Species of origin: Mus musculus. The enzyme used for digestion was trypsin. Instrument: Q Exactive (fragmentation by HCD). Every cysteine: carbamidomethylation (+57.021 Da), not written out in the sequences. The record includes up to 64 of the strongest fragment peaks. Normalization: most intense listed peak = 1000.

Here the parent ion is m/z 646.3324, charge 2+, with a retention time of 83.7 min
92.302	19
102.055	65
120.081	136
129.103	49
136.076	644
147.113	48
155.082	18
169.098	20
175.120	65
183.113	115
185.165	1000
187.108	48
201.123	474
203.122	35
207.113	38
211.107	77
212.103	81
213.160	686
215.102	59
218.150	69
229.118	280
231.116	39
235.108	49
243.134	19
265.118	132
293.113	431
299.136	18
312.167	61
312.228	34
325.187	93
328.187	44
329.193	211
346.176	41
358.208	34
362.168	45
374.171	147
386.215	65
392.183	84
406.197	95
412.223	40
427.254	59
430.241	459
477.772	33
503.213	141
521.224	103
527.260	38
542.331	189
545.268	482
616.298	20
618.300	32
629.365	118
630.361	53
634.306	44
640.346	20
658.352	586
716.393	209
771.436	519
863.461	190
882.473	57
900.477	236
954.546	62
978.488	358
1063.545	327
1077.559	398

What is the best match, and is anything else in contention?
EVYELLDTPGR
Match probability: 99%
Other candidates: -

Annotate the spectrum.
y1	175.120
y3	329.193
y4	430.241
y5	545.268
y6	658.352
y7	771.436
y8	900.477
y9	1063.545
b2	229.118
b3	392.183
b4	521.224
b5	634.306
y3-17	312.167
y5-18	527.260
y6-18	640.346
y8-18	882.473
b2-18	211.107
b3-18	374.171
b4-18	503.213
b5-18	616.298
a1	102.055
a2	201.123
internal-PG	155.082
internal-EL	243.134
internal-YE-28	265.118
internal-YE	293.113
internal-YEL	406.197
Imm-Y	136.076

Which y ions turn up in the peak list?
y1, y3, y4, y5, y6, y7, y8 and y9.